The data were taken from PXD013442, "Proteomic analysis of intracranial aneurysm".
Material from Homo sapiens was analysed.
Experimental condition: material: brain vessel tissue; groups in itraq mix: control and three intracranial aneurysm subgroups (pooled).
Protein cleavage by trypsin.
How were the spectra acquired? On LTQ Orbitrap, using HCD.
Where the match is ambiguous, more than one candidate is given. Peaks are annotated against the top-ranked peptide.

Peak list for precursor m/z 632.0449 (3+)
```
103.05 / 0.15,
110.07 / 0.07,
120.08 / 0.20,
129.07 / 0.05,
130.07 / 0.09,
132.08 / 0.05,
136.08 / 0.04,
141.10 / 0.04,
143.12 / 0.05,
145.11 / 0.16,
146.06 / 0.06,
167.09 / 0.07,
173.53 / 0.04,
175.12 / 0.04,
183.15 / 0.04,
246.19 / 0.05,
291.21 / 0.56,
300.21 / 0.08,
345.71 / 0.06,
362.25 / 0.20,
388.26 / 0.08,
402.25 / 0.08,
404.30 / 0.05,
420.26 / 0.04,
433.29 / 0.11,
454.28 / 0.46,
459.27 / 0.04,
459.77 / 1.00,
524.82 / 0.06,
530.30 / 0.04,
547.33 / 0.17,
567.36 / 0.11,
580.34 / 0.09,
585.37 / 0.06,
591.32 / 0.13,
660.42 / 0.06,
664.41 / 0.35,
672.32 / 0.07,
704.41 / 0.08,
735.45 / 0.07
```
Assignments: {"291.21": "y1 +K[+144.1021]", "454.28": "y2 +Y", "567.36": "y3 +L", "664.41": "y4 +P", "735.45": "y5 +A", "345.71": "b3++ +[+144.1021]-K[+144.1021]IC[+57.0215]", "459.77": "b5++ +LD", "580.34": "b7++ +LQ", "136.08": "Y immonium", "145.11": "cleaved tag"}
Rank 1: [+144.1021]-K[+144.1021]IC[+57.0215]LDLQAPLYK[+144.1021]
Estimated confidence: 99%
Elemental formula: C79[13C]9H148N19[15N]3O21S; Theoretical neutral mass: 1893.1123 Da; Precursor mass error: +0.3 ppm; Intensity explained: 55%; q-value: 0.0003; Protein: Platelet factor 4 (PF4, P02776); Residues: 81-92; Taxon: Homo sapiens; Residues the ladder does not order: K1-C3, L4-D5, L6-Q7